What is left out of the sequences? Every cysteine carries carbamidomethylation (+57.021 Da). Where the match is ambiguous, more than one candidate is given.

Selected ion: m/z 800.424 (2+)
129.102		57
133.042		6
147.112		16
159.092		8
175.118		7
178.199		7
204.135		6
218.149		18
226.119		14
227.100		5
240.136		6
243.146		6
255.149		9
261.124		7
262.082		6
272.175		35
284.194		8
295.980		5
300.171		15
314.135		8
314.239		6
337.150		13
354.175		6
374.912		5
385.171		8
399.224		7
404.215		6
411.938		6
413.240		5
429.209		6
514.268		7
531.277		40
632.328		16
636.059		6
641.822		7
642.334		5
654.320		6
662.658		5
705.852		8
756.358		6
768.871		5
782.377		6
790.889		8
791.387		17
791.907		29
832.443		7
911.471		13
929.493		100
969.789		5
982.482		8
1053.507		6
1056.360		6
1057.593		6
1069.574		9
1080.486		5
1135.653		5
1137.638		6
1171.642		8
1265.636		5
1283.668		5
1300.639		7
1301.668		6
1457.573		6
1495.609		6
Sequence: WLENKPSITPSEAK, confident
Formula: C72H114N18O23
Calculated mass: 1598.8304 Da
Bonds covered: 9 of 13
Observed mass: 1598.833 Da
Order not shown by the fragments: W1-L2, S7-I8, P10-E12
Peak annotations:
129.102		57 = y1-H2O
133.042		6 = unassigned
147.112		16 = y1
159.092		8 = immonium W
175.118		7 = unassigned
178.199		7 = unassigned
204.135		6 = unassigned
218.149		18 = y2
226.119		14 = unassigned
227.100		5 = unassigned
240.136		6 = unassigned
243.146		6 = internal-NK
255.149		9 = unassigned
261.124		7 = unassigned
262.082		6 = unassigned
272.175		35 = a2
284.194		8 = unassigned
295.980		5 = unassigned
300.171		15 = b2
314.135		8 = internal-PSE
314.239		6 = unassigned
337.150		13 = unassigned
354.175		6 = unassigned
374.912		5 = unassigned
385.171		8 = internal-PSEA
399.224		7 = internal-PSIT
404.215		6 = unassigned
411.938		6 = unassigned
413.240		5 = unassigned
429.209		6 = b3
514.268		7 = unassigned
531.277		40 = y5
632.328		16 = y6
636.059		6 = unassigned
641.822		7 = unassigned
642.334		5 = y12-NH3²⁺
654.320		6 = b5-NH3
662.658		5 = unassigned
705.852		8 = unassigned
756.358		6 = unassigned
768.871		5 = unassigned
782.377		6 = unassigned
790.889		8 = unassigned
791.387		17 = unassigned
791.907		29 = precursor-NH3²⁺
832.443		7 = y8
911.471		13 = y9-H2O
929.493		100 = y9
969.789		5 = unassigned
982.482		8 = unassigned
1053.507		6 = unassigned
1056.360		6 = unassigned
1057.593		6 = y10
1069.574		9 = b9
1080.486		5 = unassigned
1135.653		5 = unassigned
1137.638		6 = unassigned
1171.642		8 = y11
1265.636		5 = unassigned
1283.668		5 = y12-NH3
1300.639		7 = unassigned
1301.668		6 = unassigned
1457.573		6 = unassigned
1495.609		6 = unassigned

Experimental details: Sample details: run type: standard. The technique used to fragment the peptides was HCD. No biological sample was used; the peptides were synthesised.